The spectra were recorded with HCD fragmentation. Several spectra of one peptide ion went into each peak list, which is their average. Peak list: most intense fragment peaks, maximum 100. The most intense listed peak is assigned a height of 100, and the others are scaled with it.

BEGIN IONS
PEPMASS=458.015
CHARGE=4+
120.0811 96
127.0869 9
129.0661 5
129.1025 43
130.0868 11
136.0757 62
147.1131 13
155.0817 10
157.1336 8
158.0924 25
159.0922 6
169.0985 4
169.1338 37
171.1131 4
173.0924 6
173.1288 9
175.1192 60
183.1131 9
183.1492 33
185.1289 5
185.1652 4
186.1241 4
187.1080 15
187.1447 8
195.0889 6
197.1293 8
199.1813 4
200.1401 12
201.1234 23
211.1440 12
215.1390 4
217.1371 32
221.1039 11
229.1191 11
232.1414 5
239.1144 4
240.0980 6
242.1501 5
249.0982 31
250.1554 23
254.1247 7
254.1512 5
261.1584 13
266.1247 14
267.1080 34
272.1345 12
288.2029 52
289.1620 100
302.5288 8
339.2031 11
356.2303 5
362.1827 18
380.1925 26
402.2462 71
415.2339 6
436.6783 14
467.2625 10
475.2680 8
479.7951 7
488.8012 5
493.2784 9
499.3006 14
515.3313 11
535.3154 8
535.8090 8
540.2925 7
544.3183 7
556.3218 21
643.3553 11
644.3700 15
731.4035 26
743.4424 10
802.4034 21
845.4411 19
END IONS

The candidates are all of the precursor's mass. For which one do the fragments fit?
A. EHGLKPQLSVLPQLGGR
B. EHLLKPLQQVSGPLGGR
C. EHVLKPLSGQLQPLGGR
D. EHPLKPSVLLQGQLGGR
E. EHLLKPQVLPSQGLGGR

Answer: B

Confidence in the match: 99%
Peaks accounted for:
mz,ion
289.16,y3
402.25,y4
175.12,y1
267.11,b2
249.10,b2-H2O
380.19,b3
158.09,y1-NH3
250.16,y5++
556.32,y6
362.18,b3-H2O
499.30,y5
272.13,y3-NH3
643.36,y7
339.20,internal PLQ
467.26,internal PLQQ
493.28,b4
475.27,b4-H2O
535.81,b9-NH3++
535.32,b9-H2O++
544.32,b9++
232.14,y2
239.11,a2